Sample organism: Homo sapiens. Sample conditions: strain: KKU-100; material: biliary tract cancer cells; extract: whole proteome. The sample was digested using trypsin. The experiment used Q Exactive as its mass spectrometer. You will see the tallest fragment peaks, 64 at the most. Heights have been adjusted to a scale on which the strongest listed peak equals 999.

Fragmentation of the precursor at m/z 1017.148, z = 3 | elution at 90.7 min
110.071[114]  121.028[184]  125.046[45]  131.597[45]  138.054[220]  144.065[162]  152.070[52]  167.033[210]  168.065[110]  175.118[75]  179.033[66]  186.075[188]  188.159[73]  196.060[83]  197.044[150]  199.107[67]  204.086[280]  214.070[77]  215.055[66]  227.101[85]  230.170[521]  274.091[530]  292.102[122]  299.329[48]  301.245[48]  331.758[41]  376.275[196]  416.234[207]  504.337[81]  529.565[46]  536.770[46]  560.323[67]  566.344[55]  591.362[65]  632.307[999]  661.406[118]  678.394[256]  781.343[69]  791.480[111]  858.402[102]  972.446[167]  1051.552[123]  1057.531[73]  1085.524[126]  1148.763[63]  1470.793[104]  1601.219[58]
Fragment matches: b4 = 632.307; ox NeuAc-H2O = 274.091; intact tag = 230.170; ox HexNAc = 204.086; y4 = 678.394; ox HexNAc fragment = 138.054; b2 = 416.234; y1 = 376.275; ox HexNAc-H2O = 186.075; b7 = 972.446; ox HexNAc fragment = 144.065; b8 = 1085.524; Y0(2+) = 1051.552; ox NeuAc = 292.102; y5 = 791.480; ox HexNAc-2H2O = 168.065; y11 = 1470.793; b6 = 858.402; internal-PE = 227.101; y2 = 504.337; a8 = 1057.531; internal-PE-CO = 199.107; y3 = 591.362
Ranking: {"[TMT6plex]-ADTDPENLPEISSQK[TMT6plex], carrying O-linked sugar of composition HexNAc1Hex1NeuAc2 (+947.323 Da) at an undetermined site": "probable, 90%"}